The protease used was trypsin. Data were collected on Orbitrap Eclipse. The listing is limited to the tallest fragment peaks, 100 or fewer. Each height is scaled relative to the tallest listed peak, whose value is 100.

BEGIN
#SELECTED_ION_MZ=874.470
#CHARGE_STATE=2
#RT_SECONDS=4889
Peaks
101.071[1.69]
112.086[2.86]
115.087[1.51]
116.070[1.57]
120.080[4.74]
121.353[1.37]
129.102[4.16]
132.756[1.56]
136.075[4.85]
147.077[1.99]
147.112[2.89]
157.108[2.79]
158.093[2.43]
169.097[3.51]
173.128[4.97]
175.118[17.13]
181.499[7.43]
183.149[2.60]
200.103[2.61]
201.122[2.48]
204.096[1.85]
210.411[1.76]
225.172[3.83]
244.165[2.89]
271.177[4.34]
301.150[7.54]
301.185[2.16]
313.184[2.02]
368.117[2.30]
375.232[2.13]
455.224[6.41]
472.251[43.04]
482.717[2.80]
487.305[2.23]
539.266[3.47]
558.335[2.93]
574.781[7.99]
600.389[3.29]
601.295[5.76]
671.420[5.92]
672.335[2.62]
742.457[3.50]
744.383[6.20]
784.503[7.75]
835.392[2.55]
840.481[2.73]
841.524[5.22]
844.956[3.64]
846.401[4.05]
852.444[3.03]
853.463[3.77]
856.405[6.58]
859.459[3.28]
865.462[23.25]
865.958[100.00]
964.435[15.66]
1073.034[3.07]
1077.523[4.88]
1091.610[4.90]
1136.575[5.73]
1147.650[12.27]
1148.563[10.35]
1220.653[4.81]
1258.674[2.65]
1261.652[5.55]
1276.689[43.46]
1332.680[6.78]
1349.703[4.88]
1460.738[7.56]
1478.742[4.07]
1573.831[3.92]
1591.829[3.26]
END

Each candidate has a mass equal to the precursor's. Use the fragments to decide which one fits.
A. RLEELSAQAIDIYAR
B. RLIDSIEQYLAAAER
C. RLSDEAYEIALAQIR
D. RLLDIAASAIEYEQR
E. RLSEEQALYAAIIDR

The answer is RLSDEAYEIALAQIR, option C. b and y ions matched to peaks: 6 for A, 4 for B, 23 for C, 5 for D and 4 for E.

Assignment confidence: 99%
Fragment assignments:
101.071 immonium Q
112.086 immonium R-NH3
136.075 immonium Y
157.108 y1-H2O
158.093 y1-NH3
175.118 y1
200.103 internal-AQ
271.177 y2-NH3
313.184 internal-LAQ
455.224 b4-NH3
472.251 b4
482.717 b8++
487.305 y4
539.266 b9++
574.781 b10++
600.389 y5
601.295 b5
671.420 y6
672.335 b6
784.503 y7
835.392 b7
865.462 prec-H2O++
865.958 prec-NH3++
964.435 b8
1077.523 b9
1147.650 y10
1148.563 b10
1258.674 y11-H2O
1261.652 b11
1276.689 y11
1332.680 b12
1460.738 b13
1478.742 y13
1573.831 b14
1591.829 y14
Likely interfering peptide: TVAQEESYVALVNAVR [z=2] - b2 201.122, y5 558.335, y7 742.457, y8 841.524, y12 1349.703